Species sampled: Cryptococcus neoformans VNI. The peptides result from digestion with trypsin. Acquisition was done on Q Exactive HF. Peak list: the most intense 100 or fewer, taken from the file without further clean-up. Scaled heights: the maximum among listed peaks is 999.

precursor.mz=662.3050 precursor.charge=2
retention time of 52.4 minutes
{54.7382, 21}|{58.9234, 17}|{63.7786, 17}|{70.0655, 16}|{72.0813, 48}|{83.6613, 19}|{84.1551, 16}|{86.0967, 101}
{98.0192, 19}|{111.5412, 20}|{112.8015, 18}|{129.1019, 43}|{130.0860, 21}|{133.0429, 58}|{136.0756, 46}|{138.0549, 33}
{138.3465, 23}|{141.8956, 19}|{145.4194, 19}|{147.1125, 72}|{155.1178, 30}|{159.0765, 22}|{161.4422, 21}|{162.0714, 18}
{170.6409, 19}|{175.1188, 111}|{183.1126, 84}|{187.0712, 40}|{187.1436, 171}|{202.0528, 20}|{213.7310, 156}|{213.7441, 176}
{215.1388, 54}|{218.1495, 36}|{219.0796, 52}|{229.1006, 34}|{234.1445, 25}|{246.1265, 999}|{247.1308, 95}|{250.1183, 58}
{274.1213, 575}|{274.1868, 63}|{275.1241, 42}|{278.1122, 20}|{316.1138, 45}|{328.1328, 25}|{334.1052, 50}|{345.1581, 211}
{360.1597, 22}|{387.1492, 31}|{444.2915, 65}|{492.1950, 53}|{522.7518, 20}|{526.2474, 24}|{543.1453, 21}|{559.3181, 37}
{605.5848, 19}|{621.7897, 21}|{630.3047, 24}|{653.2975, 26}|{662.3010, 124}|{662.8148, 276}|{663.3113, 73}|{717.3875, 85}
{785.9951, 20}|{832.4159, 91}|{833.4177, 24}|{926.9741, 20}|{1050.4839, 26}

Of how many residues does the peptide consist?
It contains 12 residues.

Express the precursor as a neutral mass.
1322.595 Da, which is the difference m/z − 1.00728 multiplied by 2.

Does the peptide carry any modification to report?
Yes, it has carbamidomethylation on C1 and oxidation on M4.

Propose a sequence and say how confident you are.
C(cam)IAM(ox)DGTDGLVR - 99%

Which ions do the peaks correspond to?
246.1265 is a2 | 274.1213 is b2 | 345.1581 is b3 | 662.3010 is precursor^2+ | 175.1188 is y1 | 86.0967 is L/I immonium | 247.1308 is a2 M+1 | 832.4159 is y8 | 717.3875 is y7 | 444.2915 is y4 | 274.1868 is y2 | 133.0429 is a1 | 492.1950 is b4 | 219.0796 is int AM(ox) | 334.1052 is int AM(ox)D | 72.0813 is V immonium | 275.1241 is b2 M+1 | 559.3181 is y5 | 653.2975 is precursor-H2O^2+ | 1050.4839 is y10 | 630.3047 is precursor-CH4SO^2+ | 833.4177 is y8 M+1 | 159.0765 is int GT

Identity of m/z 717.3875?
For m/z 717.3875, the assignment is y7: the last 7 residues (GTDGLVR), charge 1+.

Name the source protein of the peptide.
ATP synthase subunit beta (CNAG_05918, J9VPP7), residues 129 to 140.

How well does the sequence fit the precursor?
The m/z should be 662.3052 in theory, so the error is -0.3 ppm.

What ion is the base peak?
The peak at m/z 246.1265 is assigned to a2, which represents the first 2 residues (CI), charge 1+, minus CO.